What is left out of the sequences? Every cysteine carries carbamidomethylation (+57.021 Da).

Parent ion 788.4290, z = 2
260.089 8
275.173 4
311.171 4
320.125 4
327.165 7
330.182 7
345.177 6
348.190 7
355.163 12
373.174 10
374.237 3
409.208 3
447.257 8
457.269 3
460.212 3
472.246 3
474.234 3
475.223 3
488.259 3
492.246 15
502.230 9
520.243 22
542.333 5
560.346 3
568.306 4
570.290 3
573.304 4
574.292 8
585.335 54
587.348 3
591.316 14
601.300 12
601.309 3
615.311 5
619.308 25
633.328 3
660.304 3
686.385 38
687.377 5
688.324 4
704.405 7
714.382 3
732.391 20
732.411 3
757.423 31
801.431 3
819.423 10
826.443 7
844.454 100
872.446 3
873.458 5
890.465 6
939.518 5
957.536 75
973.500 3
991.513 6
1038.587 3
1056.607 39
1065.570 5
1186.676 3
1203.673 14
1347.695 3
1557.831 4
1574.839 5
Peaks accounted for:
* 275.173 = y2
* 374.237 = y3
* 585.335 = y5
* 686.385 = y6
* 757.423 = y7
* 844.454 = y8
* 957.536 = y9
* 1056.607 = y10
* 1203.673 = y11
* 260.089 = b3
* 373.174 = b4
* 520.243 = b5
* 619.308 = b6
* 732.391 = b7
* 819.423 = b8
* 890.465 = b9
* 991.513 = b10
* 568.306 = y5-17
* 826.443 = y8-18
* 939.518 = y9-18
* 1038.587 = y10-18
* 355.163 = b4-18
* 502.230 = b5-18
* 601.300 = b6-18
* 714.382 = b7-18
* 872.446 = b9-18
* 973.500 = b10-18
* 345.177 = a4
* 492.246 = a5
* 591.316 = a6
* 311.171 = int(PNV)
* 330.182 = int(SLF-18)
* 348.190 = int(SLF)
Match: GDSLFVLSATPNVQK (secure, 99%)
PTMs: none
Elemental formula: C70H114N18O23
Calculated monoisotopic mass: 1574.8304 Da
Error: +8.3 ppm
Share of listed intensity explained: 82%
Cleavages seen: 10 of 14
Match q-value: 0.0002
Order taken from the database: G1-S3, P11-N12, Q14-K15

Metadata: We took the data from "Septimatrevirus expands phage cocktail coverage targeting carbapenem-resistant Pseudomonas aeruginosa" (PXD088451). The sample was digested using trypsin. The data come from timsTOF HT.